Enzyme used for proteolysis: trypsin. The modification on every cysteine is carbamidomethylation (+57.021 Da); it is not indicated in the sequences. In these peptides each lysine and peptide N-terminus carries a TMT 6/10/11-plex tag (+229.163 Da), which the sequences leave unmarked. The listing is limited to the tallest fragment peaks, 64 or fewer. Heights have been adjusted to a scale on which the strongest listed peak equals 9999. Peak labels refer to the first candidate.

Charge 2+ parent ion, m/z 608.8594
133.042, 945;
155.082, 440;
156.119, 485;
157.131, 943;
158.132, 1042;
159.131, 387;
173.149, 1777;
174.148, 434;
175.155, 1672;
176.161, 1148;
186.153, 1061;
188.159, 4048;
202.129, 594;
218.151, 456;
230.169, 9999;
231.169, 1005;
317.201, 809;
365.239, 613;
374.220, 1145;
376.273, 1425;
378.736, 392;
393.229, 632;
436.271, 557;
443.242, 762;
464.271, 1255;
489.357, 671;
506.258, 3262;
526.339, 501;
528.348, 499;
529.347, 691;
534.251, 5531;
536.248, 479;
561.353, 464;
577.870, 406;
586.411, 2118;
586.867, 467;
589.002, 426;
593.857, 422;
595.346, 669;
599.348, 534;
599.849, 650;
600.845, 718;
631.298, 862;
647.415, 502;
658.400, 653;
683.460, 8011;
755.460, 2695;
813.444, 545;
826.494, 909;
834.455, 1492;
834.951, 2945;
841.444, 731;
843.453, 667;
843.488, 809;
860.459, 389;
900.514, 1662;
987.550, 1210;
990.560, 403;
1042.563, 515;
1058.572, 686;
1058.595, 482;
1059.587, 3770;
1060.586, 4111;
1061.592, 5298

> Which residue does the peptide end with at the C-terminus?
It is lysine (K).

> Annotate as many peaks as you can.
cleaved tag (230.169), y4 (683.460), b3 (534.251), a3 (506.258), y3 (586.411), y6 (900.514), y1 (376.273), b2 (374.220), immonium C(cam) (133.042), b4 (631.298), b1 (317.201), y5 (843.488), b6 (841.444), y2 (489.357), p-H2O^2 (599.849), a6 (813.444)

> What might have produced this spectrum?
SGCPPLK (prob. 0.99)